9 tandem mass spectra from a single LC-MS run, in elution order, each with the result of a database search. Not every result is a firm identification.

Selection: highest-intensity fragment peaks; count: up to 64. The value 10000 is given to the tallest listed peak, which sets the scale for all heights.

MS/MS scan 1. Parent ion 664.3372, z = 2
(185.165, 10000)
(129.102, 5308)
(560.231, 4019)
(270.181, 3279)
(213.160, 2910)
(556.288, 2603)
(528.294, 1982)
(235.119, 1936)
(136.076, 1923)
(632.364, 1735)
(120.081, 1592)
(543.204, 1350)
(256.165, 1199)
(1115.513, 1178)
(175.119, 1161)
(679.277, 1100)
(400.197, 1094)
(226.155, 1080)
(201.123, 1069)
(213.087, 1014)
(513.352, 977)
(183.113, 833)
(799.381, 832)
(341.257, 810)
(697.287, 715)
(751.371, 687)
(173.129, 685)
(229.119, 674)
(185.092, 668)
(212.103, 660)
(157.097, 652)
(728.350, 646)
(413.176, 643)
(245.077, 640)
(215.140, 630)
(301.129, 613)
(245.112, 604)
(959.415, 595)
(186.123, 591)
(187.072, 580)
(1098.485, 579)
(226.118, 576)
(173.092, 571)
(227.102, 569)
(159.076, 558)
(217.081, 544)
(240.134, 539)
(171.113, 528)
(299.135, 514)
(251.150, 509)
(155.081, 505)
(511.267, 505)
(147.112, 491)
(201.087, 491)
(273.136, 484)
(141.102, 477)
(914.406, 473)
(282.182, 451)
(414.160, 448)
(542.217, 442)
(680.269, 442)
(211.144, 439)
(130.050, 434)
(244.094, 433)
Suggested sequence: VIGVVYHPSNNE (leaning, 80%); or other (doubtful, 20%)
Ions assigned:
(185.165, 10000) = a2
(129.102, 5308) = internal GV-CO
(560.231, 4019) = y5
(270.181, 3279) = b3
(213.160, 2910) = b2
(556.288, 2603) = ?
(528.294, 1982) = ?
(235.119, 1936) = internal HP
(136.076, 1923) = imm Y
(632.364, 1735) = ?
(120.081, 1592) = ?
(543.204, 1350) = y5-NH3
(256.165, 1199) = internal GVV
(1115.513, 1178) = y10
(175.119, 1161) = ?
(679.277, 1100) = y6-H2O
(400.197, 1094) = internal VYH
(226.155, 1080) = ?
(201.123, 1069) = ?
(213.087, 1014) = ?
(513.352, 977) = ?
(183.113, 833) = ?
(799.381, 832) = ?
(341.257, 810) = ?
(697.287, 715) = y6
(751.371, 687) = ?
(173.129, 685) = ?
(229.119, 674) = ?
(185.092, 668) = internal PS
(212.103, 660) = ?
(157.097, 652) = internal GV
(728.350, 646) = ?
(413.176, 643) = internal PSNN
(245.077, 640) = y2-NH3
(215.140, 630) = ?
(301.129, 613) = internal YH
(245.112, 604) = ?
(959.415, 595) = y8
(186.123, 591) = ?
(187.072, 580) = ?
(1098.485, 579) = y10-NH3
(226.118, 576) = ?
(173.092, 571) = ?
(227.102, 569) = ?
(159.076, 558) = ?
(217.081, 544) = ?
(240.134, 539) = ?
(171.113, 528) = internal IG
(299.135, 514) = internal PSN
(251.150, 509) = ?
(155.081, 505) = ?
(511.267, 505) = ?
(147.112, 491) = ?
(201.087, 491) = ?
(273.136, 484) = internal YH-CO
(141.102, 477) = ?
(914.406, 473) = ?
(282.182, 451) = ?
(414.160, 448) = ?
(542.217, 442) = y5-H2O
(680.269, 442) = y6-NH3
(211.144, 439) = ?
(130.050, 434) = y1-H2O
(244.094, 433) = y2-H2O

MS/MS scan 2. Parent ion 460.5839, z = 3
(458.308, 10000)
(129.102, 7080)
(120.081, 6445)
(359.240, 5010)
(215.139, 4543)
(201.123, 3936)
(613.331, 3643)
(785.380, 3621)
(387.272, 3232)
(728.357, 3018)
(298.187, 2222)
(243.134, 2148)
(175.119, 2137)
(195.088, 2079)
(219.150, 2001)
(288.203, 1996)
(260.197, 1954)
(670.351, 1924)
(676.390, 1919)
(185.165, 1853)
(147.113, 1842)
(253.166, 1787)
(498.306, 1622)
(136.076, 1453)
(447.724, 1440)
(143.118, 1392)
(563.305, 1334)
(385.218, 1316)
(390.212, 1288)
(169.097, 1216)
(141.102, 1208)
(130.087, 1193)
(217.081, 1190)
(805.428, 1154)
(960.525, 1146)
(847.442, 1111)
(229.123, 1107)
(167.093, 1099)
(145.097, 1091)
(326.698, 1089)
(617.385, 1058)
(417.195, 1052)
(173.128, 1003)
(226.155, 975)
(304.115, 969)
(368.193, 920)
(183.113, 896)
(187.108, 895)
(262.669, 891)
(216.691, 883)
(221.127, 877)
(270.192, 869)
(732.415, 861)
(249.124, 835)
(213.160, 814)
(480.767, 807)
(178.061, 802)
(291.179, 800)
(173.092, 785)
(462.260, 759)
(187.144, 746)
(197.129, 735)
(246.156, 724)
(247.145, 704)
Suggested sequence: ATFVLDDWKRK selected as M+1 (leaning, 70%); or other (doubtful, 30%)
Ions assigned:
(458.308, 10000) = ?
(129.102, 7080) = y1-H2O
(120.081, 6445) = imm F
(359.240, 5010) = ?
(215.139, 4543) = ?
(201.123, 3936) = ?
(613.331, 3643) = ?
(785.380, 3621) = ?
(387.272, 3232) = ?
(728.357, 3018) = ?
(298.187, 2222) = ?
(243.134, 2148) = ?
(175.119, 2137) = ?
(195.088, 2079) = ?
(219.150, 2001) = ?
(288.203, 1996) = ?
(260.197, 1954) = ?
(670.351, 1924) = ?
(676.390, 1919) = ?
(185.165, 1853) = ?
(147.113, 1842) = y1
(253.166, 1787) = ?
(498.306, 1622) = ?
(136.076, 1453) = ?
(447.724, 1440) = ?
(143.118, 1392) = ?
(563.305, 1334) = ?
(385.218, 1316) = ?
(390.212, 1288) = ?
(169.097, 1216) = ?
(141.102, 1208) = ?
(130.087, 1193) = y1-NH3
(217.081, 1190) = ?
(805.428, 1154) = ?
(960.525, 1146) = y7
(847.442, 1111) = y6
(229.123, 1107) = ?
(167.093, 1099) = ?
(145.097, 1091) = a2
(326.698, 1089) = ?
(617.385, 1058) = y4
(417.195, 1052) = ?
(173.128, 1003) = ?
(226.155, 975) = ?
(304.115, 969) = ?
(368.193, 920) = ?
(183.113, 896) = ?
(187.108, 895) = ?
(262.669, 891) = ?
(216.691, 883) = ?
(221.127, 877) = ?
(270.192, 869) = ?
(732.415, 861) = y5
(249.124, 835) = ?
(213.160, 814) = ?
(480.767, 807) = y7++
(178.061, 802) = ?
(291.179, 800) = ?
(173.092, 785) = b2
(462.260, 759) = ?
(187.144, 746) = ?
(197.129, 735) = ?
(246.156, 724) = ?
(247.145, 704) = ?

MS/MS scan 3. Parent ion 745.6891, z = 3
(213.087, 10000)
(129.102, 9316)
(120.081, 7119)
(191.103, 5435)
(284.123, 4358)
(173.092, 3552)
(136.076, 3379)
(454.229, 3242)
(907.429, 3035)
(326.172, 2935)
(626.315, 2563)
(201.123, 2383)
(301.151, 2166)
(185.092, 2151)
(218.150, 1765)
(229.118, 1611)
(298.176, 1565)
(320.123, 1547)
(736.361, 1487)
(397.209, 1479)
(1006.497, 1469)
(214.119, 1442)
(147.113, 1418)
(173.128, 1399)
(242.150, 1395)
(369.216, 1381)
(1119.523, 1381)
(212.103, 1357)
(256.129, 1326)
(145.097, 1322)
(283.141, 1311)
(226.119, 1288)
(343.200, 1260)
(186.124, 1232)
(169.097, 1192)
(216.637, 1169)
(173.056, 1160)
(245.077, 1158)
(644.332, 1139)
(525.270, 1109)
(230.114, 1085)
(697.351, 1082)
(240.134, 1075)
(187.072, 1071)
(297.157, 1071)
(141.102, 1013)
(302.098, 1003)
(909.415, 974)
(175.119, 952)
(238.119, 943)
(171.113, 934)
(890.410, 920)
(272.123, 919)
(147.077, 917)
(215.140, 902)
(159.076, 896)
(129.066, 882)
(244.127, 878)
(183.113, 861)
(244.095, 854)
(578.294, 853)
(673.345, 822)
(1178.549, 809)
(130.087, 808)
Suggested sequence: KTYGQSAGNVGDEGGVAPDIQTA (fairly confident, 90%)
Ions assigned:
(213.087, 10000) = ?
(129.102, 9316) = ?
(120.081, 7119) = ?
(191.103, 5435) = y2
(284.123, 4358) = internal APD
(173.092, 3552) = y2-H2O
(136.076, 3379) = imm Y
(454.229, 3242) = internal PDIQ
(907.429, 3035) = b9
(326.172, 2935) = internal PDI
(626.315, 2563) = y6-H2O
(201.123, 2383) = ?
(301.151, 2166) = y3-H2O
(185.092, 2151) = ?
(218.150, 1765) = ?
(229.118, 1611) = ?
(298.176, 1565) = ?
(320.123, 1547) = ?
(736.361, 1487) = b7
(397.209, 1479) = internal APDI
(1006.497, 1469) = b10
(214.119, 1442) = internal GGV
(147.113, 1418) = ?
(173.128, 1399) = ?
(242.150, 1395) = ?
(369.216, 1381) = ?
(1119.523, 1381) = ?
(212.103, 1357) = ?
(256.129, 1326) = ?
(145.097, 1322) = ?
(283.141, 1311) = ?
(226.119, 1288) = ?
(343.200, 1260) = internal IQT
(186.124, 1232) = ?
(169.097, 1192) = ?
(216.637, 1169) = ?
(173.056, 1160) = ?
(245.077, 1158) = ?
(644.332, 1139) = y6
(525.270, 1109) = ?
(230.114, 1085) = ?
(697.351, 1082) = y7-H2O
(240.134, 1075) = ?
(187.072, 1071) = ?
(297.157, 1071) = ?
(141.102, 1013) = ?
(302.098, 1003) = internal GDE
(909.415, 974) = ?
(175.119, 952) = ?
(238.119, 943) = ?
(171.113, 934) = ?
(890.410, 920) = b9-NH3
(272.123, 919) = internal VGD
(147.077, 917) = ?
(215.140, 902) = ?
(159.076, 896) = ?
(129.066, 882) = ?
(244.127, 878) = ?
(183.113, 861) = ?
(244.095, 854) = internal EGG
(578.294, 853) = b5
(673.345, 822) = ?
(1178.549, 809) = b12
(130.087, 808) = ?

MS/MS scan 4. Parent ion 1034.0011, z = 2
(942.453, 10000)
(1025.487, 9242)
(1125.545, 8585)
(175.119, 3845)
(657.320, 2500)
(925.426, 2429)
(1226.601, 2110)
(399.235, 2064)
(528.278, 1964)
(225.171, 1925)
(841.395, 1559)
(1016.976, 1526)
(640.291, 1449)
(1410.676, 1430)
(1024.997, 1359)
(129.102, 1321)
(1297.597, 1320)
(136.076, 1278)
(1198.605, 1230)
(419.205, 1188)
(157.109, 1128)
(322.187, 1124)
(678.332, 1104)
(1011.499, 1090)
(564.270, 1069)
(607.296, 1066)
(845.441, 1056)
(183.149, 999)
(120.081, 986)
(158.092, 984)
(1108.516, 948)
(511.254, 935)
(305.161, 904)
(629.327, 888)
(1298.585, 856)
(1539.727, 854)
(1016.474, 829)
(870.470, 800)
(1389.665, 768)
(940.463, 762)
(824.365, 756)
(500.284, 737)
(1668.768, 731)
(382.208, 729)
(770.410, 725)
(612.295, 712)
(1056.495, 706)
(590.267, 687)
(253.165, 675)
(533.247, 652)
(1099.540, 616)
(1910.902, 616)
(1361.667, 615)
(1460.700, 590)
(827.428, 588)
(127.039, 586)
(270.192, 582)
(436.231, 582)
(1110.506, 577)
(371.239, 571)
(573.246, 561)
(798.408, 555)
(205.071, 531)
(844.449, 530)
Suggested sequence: RIEEELGDNAVYAGNNFR (confident, 99%)
Ions assigned:
(942.453, 10000) = b8
(1025.487, 9242) = p-NH3++
(1125.545, 8585) = y10
(175.119, 3845) = y1
(657.320, 2500) = b5
(925.426, 2429) = b8-NH3
(1226.601, 2110) = b11
(399.235, 2064) = b3
(528.278, 1964) = b4
(225.171, 1925) = ?
(841.395, 1559) = y7
(1016.976, 1526) = ?
(640.291, 1449) = b5-NH3
(1410.676, 1430) = y13
(1024.997, 1359) = p-H2O++
(129.102, 1321) = ?
(1297.597, 1320) = y12
(136.076, 1278) = imm Y
(1198.605, 1230) = a11
(419.205, 1188) = y3-NH3
(157.109, 1128) = y1-H2O
(322.187, 1124) = y2
(678.332, 1104) = y6
(1011.499, 1090) = y9
(564.270, 1069) = b10++
(607.296, 1066) = y5
(845.441, 1056) = ?
(183.149, 999) = ?
(120.081, 986) = imm F
(158.092, 984) = y1-NH3
(1108.516, 948) = y10-NH3
(511.254, 935) = b4-NH3
(305.161, 904) = y2-NH3
(629.327, 888) = a5
(1298.585, 856) = ?
(1539.727, 854) = y14
(1016.474, 829) = ?
(870.470, 800) = ?
(1389.665, 768) = b12
(940.463, 762) = y8
(824.365, 756) = y7-NH3
(500.284, 737) = a4
(1668.768, 731) = y15
(382.208, 729) = b3-NH3
(770.410, 725) = b6
(612.295, 712) = ?
(1056.495, 706) = b9
(590.267, 687) = y5-NH3
(253.165, 675) = b2-NH3
(533.247, 652) = y4-NH3
(1099.540, 616) = ?
(1910.902, 616) = y17
(1361.667, 615) = a12
(1460.700, 590) = b13
(827.428, 588) = b7
(127.039, 586) = ?
(270.192, 582) = b2
(436.231, 582) = y3
(1110.506, 577) = b10-NH3
(371.239, 571) = a3
(573.246, 561) = ?
(798.408, 555) = ?
(205.071, 531) = ?
(844.449, 530) = ?

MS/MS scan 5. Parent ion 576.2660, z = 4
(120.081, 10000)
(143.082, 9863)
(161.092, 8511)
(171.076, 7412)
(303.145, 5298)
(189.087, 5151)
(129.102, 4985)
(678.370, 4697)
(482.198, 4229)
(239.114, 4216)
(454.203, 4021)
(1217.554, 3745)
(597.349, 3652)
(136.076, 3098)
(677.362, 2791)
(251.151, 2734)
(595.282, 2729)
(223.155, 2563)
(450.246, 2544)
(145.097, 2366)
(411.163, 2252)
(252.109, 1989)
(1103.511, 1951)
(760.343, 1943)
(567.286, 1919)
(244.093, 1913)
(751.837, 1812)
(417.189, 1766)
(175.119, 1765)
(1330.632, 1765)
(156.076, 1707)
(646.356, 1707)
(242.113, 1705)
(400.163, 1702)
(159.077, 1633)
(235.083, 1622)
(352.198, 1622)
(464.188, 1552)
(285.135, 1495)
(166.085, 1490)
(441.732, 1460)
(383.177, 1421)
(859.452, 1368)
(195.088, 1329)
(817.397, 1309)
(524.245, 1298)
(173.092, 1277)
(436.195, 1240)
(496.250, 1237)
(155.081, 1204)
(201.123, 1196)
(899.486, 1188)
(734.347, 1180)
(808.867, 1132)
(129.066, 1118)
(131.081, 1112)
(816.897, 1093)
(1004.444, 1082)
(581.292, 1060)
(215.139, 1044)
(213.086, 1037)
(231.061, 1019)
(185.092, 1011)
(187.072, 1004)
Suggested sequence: STAGDTHLGGEDFDNRLVNHF (fairly confident, 90%)
Ions assigned:
(120.081, 10000) = imm F
(143.082, 9863) = ?
(161.092, 8511) = a2
(171.076, 7412) = b2-H2O
(303.145, 5298) = y2
(189.087, 5151) = b2
(129.102, 4985) = ?
(678.370, 4697) = ?
(482.198, 4229) = ?
(239.114, 4216) = ?
(454.203, 4021) = ?
(1217.554, 3745) = ?
(597.349, 3652) = ?
(136.076, 3098) = ?
(677.362, 2791) = ?
(251.151, 2734) = ?
(595.282, 2729) = ?
(223.155, 2563) = ?
(450.246, 2544) = y7++
(145.097, 2366) = ?
(411.163, 2252) = internal GDTH
(252.109, 1989) = ?
(1103.511, 1951) = ?
(760.343, 1943) = y13++
(567.286, 1919) = ?
(244.093, 1913) = internal AGD
(751.837, 1812) = y13-NH3++
(417.189, 1766) = y3
(175.119, 1765) = ?
(1330.632, 1765) = ?
(156.076, 1707) = ?
(646.356, 1707) = ?
(242.113, 1705) = b3-H2O
(400.163, 1702) = y3-NH3
(159.077, 1633) = ?
(235.083, 1622) = ?
(352.198, 1622) = internal THL
(464.188, 1552) = ?
(285.135, 1495) = y2-H2O
(166.085, 1490) = y1
(441.732, 1460) = y7-NH3++
(383.177, 1421) = b8-H2O++
(859.452, 1368) = ?
(195.088, 1329) = ?
(817.397, 1309) = y14++ isotope
(524.245, 1298) = ?
(173.092, 1277) = ?
(436.195, 1240) = ?
(496.250, 1237) = ?
(155.081, 1204) = ?
(201.123, 1196) = ?
(899.486, 1188) = y7
(734.347, 1180) = ?
(808.867, 1132) = ?
(129.066, 1118) = ?
(131.081, 1112) = ?
(816.897, 1093) = y14++
(1004.444, 1082) = ?
(581.292, 1060) = y9++
(215.139, 1044) = ?
(213.086, 1037) = ?
(231.061, 1019) = ?
(185.092, 1011) = ?
(187.072, 1004) = ?

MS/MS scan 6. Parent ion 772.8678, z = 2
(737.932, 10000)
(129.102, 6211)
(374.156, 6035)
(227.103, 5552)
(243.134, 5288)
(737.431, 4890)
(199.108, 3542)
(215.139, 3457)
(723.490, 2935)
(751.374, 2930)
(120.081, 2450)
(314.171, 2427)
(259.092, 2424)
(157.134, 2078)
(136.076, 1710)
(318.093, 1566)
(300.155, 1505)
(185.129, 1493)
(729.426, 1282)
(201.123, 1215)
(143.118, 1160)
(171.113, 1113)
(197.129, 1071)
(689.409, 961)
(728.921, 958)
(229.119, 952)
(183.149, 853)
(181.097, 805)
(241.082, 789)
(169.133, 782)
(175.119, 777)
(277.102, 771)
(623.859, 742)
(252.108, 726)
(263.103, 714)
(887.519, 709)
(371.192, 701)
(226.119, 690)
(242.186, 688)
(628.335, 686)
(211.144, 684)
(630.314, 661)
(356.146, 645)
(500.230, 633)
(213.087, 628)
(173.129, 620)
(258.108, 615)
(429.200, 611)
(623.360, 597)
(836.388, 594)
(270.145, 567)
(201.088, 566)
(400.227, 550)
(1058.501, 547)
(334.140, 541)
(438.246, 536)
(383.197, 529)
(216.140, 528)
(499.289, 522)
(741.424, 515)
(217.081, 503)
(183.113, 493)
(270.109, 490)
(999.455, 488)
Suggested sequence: SDDIKAGEIEIPEE (leaning, 65%); or other (doubtful, 35%)
Ions assigned:
(737.932, 10000) = ?
(129.102, 6211) = ?
(374.156, 6035) = y3
(227.103, 5552) = ?
(243.134, 5288) = ?
(737.431, 4890) = ?
(199.108, 3542) = ?
(215.139, 3457) = ?
(723.490, 2935) = ?
(751.374, 2930) = ?
(120.081, 2450) = ?
(314.171, 2427) = ?
(259.092, 2424) = y2-H2O
(157.134, 2078) = ?
(136.076, 1710) = ?
(318.093, 1566) = b3
(300.155, 1505) = ?
(185.129, 1493) = ?
(729.426, 1282) = ?
(201.123, 1215) = ?
(143.118, 1160) = ?
(171.113, 1113) = ?
(197.129, 1071) = ?
(689.409, 961) = ?
(728.921, 958) = ?
(229.119, 952) = ?
(183.149, 853) = ?
(181.097, 805) = ?
(241.082, 789) = ?
(169.133, 782) = ?
(175.119, 777) = ?
(277.102, 771) = y2
(623.859, 742) = ?
(252.108, 726) = ?
(263.103, 714) = ?
(887.519, 709) = ?
(371.192, 701) = ?
(226.119, 690) = ?
(242.186, 688) = ?
(628.335, 686) = ?
(211.144, 684) = ?
(630.314, 661) = b6
(356.146, 645) = y3-H2O
(500.230, 633) = ?
(213.087, 628) = ?
(173.129, 620) = ?
(258.108, 615) = ?
(429.200, 611) = ?
(623.360, 597) = ?
(836.388, 594) = ?
(270.145, 567) = ?
(201.088, 566) = ?
(400.227, 550) = ?
(1058.501, 547) = b10
(334.140, 541) = ?
(438.246, 536) = ?
(383.197, 529) = ?
(216.140, 528) = ?
(499.289, 522) = ?
(741.424, 515) = ?
(217.081, 503) = ?
(183.113, 493) = ?
(270.109, 490) = ?
(999.455, 488) = ?

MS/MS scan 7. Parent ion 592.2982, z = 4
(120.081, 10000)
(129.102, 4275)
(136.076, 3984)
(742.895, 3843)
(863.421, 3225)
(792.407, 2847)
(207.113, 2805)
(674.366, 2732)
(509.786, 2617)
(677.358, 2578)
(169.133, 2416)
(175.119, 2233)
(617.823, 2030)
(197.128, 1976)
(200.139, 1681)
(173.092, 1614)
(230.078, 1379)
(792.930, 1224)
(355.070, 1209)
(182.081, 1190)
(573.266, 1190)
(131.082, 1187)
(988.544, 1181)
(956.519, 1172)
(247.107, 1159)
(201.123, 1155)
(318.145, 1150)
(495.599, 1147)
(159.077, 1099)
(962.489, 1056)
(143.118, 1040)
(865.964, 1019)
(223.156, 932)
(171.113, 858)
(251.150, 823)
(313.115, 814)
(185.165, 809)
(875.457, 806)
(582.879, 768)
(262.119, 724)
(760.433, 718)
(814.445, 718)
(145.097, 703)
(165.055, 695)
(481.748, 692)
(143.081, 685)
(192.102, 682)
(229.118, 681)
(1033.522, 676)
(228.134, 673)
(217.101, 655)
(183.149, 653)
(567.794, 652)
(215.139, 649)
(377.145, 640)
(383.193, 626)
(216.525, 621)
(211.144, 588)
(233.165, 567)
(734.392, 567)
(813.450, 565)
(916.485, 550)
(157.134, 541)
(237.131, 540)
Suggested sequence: ASFNDTFVHITDLSGRETISR (fairly confident, 90%)
Ions assigned:
(120.081, 10000) = imm F
(129.102, 4275) = ?
(136.076, 3984) = ?
(742.895, 3843) = y13++
(863.421, 3225) = ?
(792.407, 2847) = ?
(207.113, 2805) = ?
(674.366, 2732) = y12++
(509.786, 2617) = y9++
(677.358, 2578) = ?
(169.133, 2416) = ?
(175.119, 2233) = y1
(617.823, 2030) = y11++
(197.128, 1976) = ?
(200.139, 1681) = ?
(173.092, 1614) = ?
(230.078, 1379) = ?
(792.930, 1224) = ?
(355.070, 1209) = ?
(182.081, 1190) = ?
(573.266, 1190) = ?
(131.082, 1187) = a2
(988.544, 1181) = ?
(956.519, 1172) = ?
(247.107, 1159) = ?
(201.123, 1155) = ?
(318.145, 1150) = ?
(495.599, 1147) = y13+++
(159.077, 1099) = b2
(962.489, 1056) = ?
(143.118, 1040) = ?
(865.964, 1019) = y15++
(223.156, 932) = ?
(171.113, 858) = ?
(251.150, 823) = ?
(313.115, 814) = ?
(185.165, 809) = ?
(875.457, 806) = ?
(582.879, 768) = ?
(262.119, 724) = ?
(760.433, 718) = ?
(814.445, 718) = ?
(145.097, 703) = ?
(165.055, 695) = ?
(481.748, 692) = ?
(143.081, 685) = ?
(192.102, 682) = ?
(229.118, 681) = ?
(1033.522, 676) = ?
(228.134, 673) = ?
(217.101, 655) = ?
(183.149, 653) = ?
(567.794, 652) = ?
(215.139, 649) = ?
(377.145, 640) = internal FND
(383.193, 626) = ?
(216.525, 621) = ?
(211.144, 588) = ?
(233.165, 567) = ?
(734.392, 567) = ?
(813.450, 565) = ?
(916.485, 550) = y16++
(157.134, 541) = ?
(237.131, 540) = ?

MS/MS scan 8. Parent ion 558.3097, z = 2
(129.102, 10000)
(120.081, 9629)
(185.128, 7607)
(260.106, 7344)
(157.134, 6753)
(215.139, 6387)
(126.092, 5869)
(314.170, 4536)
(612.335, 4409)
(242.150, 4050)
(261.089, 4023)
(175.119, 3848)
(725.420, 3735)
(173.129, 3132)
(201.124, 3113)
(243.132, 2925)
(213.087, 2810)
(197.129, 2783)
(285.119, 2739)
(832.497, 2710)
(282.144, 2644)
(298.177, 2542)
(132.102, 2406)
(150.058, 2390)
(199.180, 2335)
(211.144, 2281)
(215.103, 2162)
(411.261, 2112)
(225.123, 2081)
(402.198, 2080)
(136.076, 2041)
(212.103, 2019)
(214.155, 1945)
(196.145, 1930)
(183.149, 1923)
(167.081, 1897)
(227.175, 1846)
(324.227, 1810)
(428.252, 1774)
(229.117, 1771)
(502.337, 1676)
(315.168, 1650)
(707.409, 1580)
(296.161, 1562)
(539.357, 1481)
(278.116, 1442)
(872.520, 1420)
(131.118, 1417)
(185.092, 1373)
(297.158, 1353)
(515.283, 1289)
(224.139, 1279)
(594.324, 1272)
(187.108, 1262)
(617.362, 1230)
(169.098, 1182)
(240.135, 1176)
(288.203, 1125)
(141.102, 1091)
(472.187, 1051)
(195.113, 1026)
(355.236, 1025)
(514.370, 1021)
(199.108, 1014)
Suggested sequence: DAKSPIILQM (fairly confident, 90%)
Ions assigned:
(129.102, 10000) = ?
(120.081, 9629) = ?
(185.128, 7607) = ?
(260.106, 7344) = y2-H2O
(157.134, 6753) = ?
(215.139, 6387) = ?
(126.092, 5869) = ?
(314.170, 4536) = ?
(612.335, 4409) = b6
(242.150, 4050) = ?
(261.089, 4023) = y2-NH3
(175.119, 3848) = ?
(725.420, 3735) = b7
(173.129, 3132) = ?
(201.124, 3113) = ?
(243.132, 2925) = ?
(213.087, 2810) = ?
(197.129, 2783) = ?
(285.119, 2739) = ?
(832.497, 2710) = ?
(282.144, 2644) = ?
(298.177, 2542) = ?
(132.102, 2406) = ?
(150.058, 2390) = y1
(199.180, 2335) = ?
(211.144, 2281) = ?
(215.103, 2162) = ?
(411.261, 2112) = ?
(225.123, 2081) = ?
(402.198, 2080) = b4
(136.076, 2041) = ?
(212.103, 2019) = ?
(214.155, 1945) = ?
(196.145, 1930) = ?
(183.149, 1923) = ?
(167.081, 1897) = ?
(227.175, 1846) = ?
(324.227, 1810) = ?
(428.252, 1774) = ?
(229.117, 1771) = ?
(502.337, 1676) = ?
(315.168, 1650) = b3
(707.409, 1580) = b7-H2O
(296.161, 1562) = ?
(539.357, 1481) = ?
(278.116, 1442) = y2
(872.520, 1420) = ?
(131.118, 1417) = ?
(185.092, 1373) = ?
(297.158, 1353) = b3-H2O
(515.283, 1289) = ?
(224.139, 1279) = ?
(594.324, 1272) = b6-H2O
(187.108, 1262) = ?
(617.362, 1230) = y5
(169.098, 1182) = ?
(240.135, 1176) = ?
(288.203, 1125) = ?
(141.102, 1091) = ?
(472.187, 1051) = ?
(195.113, 1026) = ?
(355.236, 1025) = ?
(514.370, 1021) = ?
(199.108, 1014) = ?

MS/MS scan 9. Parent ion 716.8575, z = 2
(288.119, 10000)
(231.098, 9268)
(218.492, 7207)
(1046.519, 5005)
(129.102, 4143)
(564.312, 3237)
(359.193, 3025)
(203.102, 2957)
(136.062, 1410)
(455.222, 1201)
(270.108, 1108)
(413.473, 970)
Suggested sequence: TEGVPGDNVGFNVK (fairly confident, 90%)
Ions assigned:
(288.119, 10000) = b3
(231.098, 9268) = b2
(218.492, 7207) = ?
(1046.519, 5005) = y10
(129.102, 4143) = y1-H2O
(564.312, 3237) = y5
(359.193, 3025) = ?
(203.102, 2957) = a2
(136.062, 1410) = ?
(455.222, 1201) = ?
(270.108, 1108) = b3-H2O
(413.473, 970) = ?

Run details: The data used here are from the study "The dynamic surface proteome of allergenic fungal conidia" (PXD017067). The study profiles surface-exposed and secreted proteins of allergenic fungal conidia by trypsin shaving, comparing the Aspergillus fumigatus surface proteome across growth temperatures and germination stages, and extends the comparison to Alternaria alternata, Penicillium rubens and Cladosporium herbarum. Live conidia washed in ammonium bicarbonate, shaved with trypsin for 5 min, filtered and dried; secreted proteins purified by C4 SPE and digested. Nano-RSLC C18 reversed-phase, Q Exactive Plus/HF, positive mode, Top10 DDA with HCD. enzyme=trypsin.